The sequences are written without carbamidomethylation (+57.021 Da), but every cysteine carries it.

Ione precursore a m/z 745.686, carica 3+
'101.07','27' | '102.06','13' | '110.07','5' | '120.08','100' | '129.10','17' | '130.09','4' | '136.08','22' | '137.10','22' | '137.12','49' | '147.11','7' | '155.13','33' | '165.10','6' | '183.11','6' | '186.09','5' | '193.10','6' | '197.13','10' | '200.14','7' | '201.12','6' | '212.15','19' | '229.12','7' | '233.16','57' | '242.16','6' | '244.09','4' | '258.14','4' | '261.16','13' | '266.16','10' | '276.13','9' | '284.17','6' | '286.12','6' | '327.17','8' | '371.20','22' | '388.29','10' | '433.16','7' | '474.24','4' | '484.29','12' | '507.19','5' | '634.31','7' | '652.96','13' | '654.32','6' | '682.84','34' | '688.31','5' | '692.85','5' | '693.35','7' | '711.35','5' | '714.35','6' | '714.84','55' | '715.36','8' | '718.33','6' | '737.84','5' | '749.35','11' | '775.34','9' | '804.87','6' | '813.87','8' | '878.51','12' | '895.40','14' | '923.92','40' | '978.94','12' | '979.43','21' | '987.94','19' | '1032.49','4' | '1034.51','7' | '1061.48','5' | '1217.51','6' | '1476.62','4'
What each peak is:
mz,ion
101.07,Q immonium
102.06,E immonium
120.08,F immonium
136.08,Y immonium
137.12,y1-H2O
155.13,y1
183.11,int LS-H2O
186.09,int QG
201.12,int LS
233.16,a2
261.16,b2
266.16,y2-H2O
276.13,int FQ
284.17,y2
371.20,y3
484.29,y4
634.31,y10++
688.31,b11-NH3++
749.35,y12++
804.87,y13-H2O++
813.87,y13++
895.40,y14++
923.92,y15++
978.94,y16-H2O++
979.43,y16-NH3++
987.94,y16++
1061.48,y17++
Top hit: LFQGYETEER(+10)EETELSEK(+8)
ID confidence: 0.99
Mods: a heavy SILAC label on R10 and a heavy SILAC label on K18; Calculated monoisotopic mass: 2234.0346 Da; Intensity explained: 60%; Cleavages seen: 11 of 17; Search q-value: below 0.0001; From protein: Male-specific lethal 1 homolog (MSL1, Q68DK7); Residues: 282-299; Organism: Homo sapiens; Observed mass: 2234.036 Da; Residues the ladder does not order: T7-E8, E9-E14

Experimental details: Species sampled: Homo sapiens. Protease for the digest: trypsin. Acquisition: HCD on Q Exactive.